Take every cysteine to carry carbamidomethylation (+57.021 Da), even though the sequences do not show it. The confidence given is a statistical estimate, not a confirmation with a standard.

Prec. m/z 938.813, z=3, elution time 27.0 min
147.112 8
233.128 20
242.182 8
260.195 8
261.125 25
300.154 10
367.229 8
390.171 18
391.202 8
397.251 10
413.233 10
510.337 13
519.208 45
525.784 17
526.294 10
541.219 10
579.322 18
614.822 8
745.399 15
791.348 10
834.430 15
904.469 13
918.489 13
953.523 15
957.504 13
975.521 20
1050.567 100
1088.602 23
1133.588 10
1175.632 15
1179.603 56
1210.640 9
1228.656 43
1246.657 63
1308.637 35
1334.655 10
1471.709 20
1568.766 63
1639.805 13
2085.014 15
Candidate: EGIIKEFTGISAPYEEPENAEIHLK (99%)
Modified residues: none
Chemical formula: C127H196N30O42
Calculated mass: 2813.4123 Da
Explained intensity: 82%
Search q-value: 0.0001
Measured neutral mass: 2813.417 Da
Order not shown by the fragments: E1-I3, K5-T8, E18-E21
Peak identities:
147.112 8 y1
233.128 20 PY-28 internal
242.182 8 unknown
260.195 8 y2
261.125 25 PY internal
300.154 10 b3
367.229 8 unknown
390.171 18 unknown
391.202 8 unknown
397.251 10 y3
413.233 10 b4
510.337 13 y4
519.208 45 PYEE internal
525.784 17 y9^2
526.294 10 unknown
541.219 10 unknown
579.322 18 b11-18^2
614.822 8 b12-18^2
745.399 15 unknown
791.348 10 unknown
834.430 15 unknown
904.469 13 unknown
918.489 13 b8
953.523 15 y8
957.504 13 b9-18
975.521 20 b9
1050.567 100 y9
1088.602 23 b10
1133.588 10 unknown
1175.632 15 b11
1179.603 56 y10
1210.640 9 unknown
1228.656 43 b12-18
1246.657 63 b12
1308.637 35 y11
1334.655 10 b24^2
1471.709 20 y12
1568.766 63 y13
1639.805 13 y14
2085.014 15 unknown

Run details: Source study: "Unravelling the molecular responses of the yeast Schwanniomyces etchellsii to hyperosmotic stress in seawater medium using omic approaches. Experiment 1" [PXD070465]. Schwanniomyces etchellsii was grown in freshwater-based (YPD) or seawater-based (SW-YPD) medium and sampled at different growth stages. Proteomes were compared to find molecular features behind its halotolerance. Sample conditions: organism: Schwanniomyces etchellsii; strain: CECT 11406; material: yeast cells. The proteins had been digested by trypsin. Acquisition was done on TripleTOF 6600+.